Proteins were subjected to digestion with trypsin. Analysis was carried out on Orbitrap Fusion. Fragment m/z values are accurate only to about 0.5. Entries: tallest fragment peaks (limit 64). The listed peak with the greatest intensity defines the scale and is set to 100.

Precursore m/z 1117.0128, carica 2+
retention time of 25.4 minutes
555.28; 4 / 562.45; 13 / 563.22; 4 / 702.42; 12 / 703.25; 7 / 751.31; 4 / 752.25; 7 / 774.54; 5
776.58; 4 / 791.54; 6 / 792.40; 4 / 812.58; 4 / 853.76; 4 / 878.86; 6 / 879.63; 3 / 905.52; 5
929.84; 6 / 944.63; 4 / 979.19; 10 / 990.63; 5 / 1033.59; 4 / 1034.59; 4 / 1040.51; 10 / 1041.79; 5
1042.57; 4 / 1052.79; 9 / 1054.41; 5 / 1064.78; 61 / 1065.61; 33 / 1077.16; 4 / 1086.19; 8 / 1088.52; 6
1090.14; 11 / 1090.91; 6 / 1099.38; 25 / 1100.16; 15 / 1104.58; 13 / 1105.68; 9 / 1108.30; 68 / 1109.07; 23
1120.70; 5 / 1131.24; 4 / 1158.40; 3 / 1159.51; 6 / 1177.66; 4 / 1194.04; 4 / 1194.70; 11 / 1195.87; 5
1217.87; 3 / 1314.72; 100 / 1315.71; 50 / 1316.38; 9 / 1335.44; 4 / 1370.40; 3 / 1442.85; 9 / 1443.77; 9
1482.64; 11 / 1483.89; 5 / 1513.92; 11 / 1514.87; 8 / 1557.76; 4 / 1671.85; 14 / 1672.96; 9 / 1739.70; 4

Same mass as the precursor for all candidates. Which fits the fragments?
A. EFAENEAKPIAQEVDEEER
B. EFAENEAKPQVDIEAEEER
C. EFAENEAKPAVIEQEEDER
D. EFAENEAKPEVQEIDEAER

Answer: A

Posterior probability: 99%
Labelled peaks: [(562.45, "y4"), (702.42, "b6-H2O"), (703.25, "b6-H2O 13C"), (774.54, "b7-NH3"), (776.58, "y6"), (791.54, "b7"), (905.52, "y7"), (979.19, "y17 2+"), (1033.59, "y8"), (1034.59, "y8 13C"), (1052.79, "y18 2+"), (1104.58, "y9"), (1105.68, "y9 13C"), (1108.30, "precursor-H2O 2+"), (1314.72, "y11"), (1315.71, "y11 13C"), (1442.85, "y12"), (1443.77, "y12 13C"), (1513.92, "y13"), (1514.87, "y13 13C"), (1671.85, "b15"), (1672.96, "b15 13C")]